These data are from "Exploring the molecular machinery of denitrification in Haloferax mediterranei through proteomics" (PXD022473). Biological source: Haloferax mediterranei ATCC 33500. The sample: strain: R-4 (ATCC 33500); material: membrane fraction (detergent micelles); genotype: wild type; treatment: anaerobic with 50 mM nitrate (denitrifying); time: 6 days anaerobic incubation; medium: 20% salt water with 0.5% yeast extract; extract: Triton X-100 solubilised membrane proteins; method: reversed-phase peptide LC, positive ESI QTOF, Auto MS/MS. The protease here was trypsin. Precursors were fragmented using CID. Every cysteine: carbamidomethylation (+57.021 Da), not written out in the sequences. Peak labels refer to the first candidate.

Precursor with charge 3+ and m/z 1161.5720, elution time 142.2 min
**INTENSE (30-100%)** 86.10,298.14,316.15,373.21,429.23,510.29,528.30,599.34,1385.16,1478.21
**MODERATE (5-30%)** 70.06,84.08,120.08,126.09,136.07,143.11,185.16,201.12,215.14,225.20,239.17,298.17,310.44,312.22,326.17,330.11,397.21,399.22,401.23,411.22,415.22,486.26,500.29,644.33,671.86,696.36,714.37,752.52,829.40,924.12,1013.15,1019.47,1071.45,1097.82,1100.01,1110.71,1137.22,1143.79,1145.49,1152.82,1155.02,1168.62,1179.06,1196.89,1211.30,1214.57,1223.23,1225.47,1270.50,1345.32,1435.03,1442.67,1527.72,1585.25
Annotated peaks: 373.21 = y3 | 644.33 = y6 | 829.40 = y8 | 1100.01 = y20++ | 1179.06 = y22++ | 1214.57 = y23++ | 1385.16 = y26++ | 1442.67 = y27++ | 1478.21 = y28++ | 1527.72 = y29++ | 316.15 = b3 | 429.23 = b4 | 528.30 = b5 | 599.34 = b6 | 714.37 = b7 | 298.14 = b3-H2O | 411.22 = b4-H2O | 510.29 = b5-H2O | 696.36 = b7-H2O | 70.06 = imm(P) | 86.10 = imm(L/I)
Best match: DTVIVADPMLATGSTMCAVLDHILENAGVDPEK (90%)
Theoretical neutral mass: 3481.6779 Da
Error: +4.7 ppm
Matched intensity: 54%
Cleavages seen: 11 of 32
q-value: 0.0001
Taxon: Haloferax mediterranei
Observed mass: 3481.694 Da